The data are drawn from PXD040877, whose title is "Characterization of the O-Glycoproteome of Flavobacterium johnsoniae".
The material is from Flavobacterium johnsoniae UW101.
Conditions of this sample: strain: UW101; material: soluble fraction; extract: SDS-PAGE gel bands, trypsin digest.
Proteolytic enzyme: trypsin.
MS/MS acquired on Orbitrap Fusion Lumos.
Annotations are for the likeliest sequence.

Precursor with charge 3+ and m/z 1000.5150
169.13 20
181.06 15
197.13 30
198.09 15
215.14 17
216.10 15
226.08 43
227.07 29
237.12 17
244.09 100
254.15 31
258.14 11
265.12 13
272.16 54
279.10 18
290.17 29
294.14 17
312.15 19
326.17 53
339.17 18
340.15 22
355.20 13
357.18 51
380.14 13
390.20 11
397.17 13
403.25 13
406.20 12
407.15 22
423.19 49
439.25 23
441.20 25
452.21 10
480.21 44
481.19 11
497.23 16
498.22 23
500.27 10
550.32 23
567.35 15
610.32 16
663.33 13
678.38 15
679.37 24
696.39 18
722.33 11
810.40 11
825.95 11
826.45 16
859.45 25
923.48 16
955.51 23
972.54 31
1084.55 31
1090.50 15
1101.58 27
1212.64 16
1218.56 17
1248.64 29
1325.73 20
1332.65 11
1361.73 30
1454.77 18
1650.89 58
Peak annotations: internal-PV-CO (169.13) | internal-PV (197.13) | internal-LT (215.14) | a(2) (216.10) | b(2)-H2O (226.08) | b(2)-NH3 (227.07) | internal-TY-CO (237.12) | b(2) (244.09) | internal-KE (258.14) | internal-TY (265.12) | y(2)-H2O (272.16) | internal-YD (279.10) | y(2) (290.17) | internal-PVE (326.17) | b(3)-H2O (339.17) | b(3)-NH3 (340.15) | b(3) (357.18) | internal-TYD (380.14) | internal-IEF (390.20) | y(3) (403.25) | internal-EYI (406.20) | internal-YDQ (407.15) | internal-LPVE (439.25) | b(4)-NH3 (441.20) | internal-TTYD (481.19) | b(5)-H2O (497.23) | b(5)-NH3 (498.22) | internal-ELKE (500.27) | y(4) (550.32) | internal-PVELK (567.35) | b(6)-H2O (610.32) | y(5) (679.37) | internal-PVELKE (696.39) | y(13)(2+) (825.95) | y(13)(2+) iso1 (826.45) | y(7) (955.51) | y(8) (1084.55) | b(10)-H2O (1090.50) | y(9) (1212.64) | b(11)-H2O (1218.56) | y(10) (1325.73) | y(11) (1454.77) | y(13) (1650.89)
Hits:
1. QDLTGLTTYDQLPVELKEYIEFIE(+14.02)K (90%)
Monoisotopic mass: 2998.5427 Da; Mass error: -6.5 ppm; Share of listed intensity explained: 70%; Backbone bonds with an ion: 12 of 24; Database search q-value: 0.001; Source protein: Adenylosuccinate synthetase (purA, A5FHR3); Protein positions: 378-402; Observed mass: 2998.523 Da; Residues whose order the peaks leave open: Q1-D2, T4-L12, P13-V14, Y19-I20, E24-K25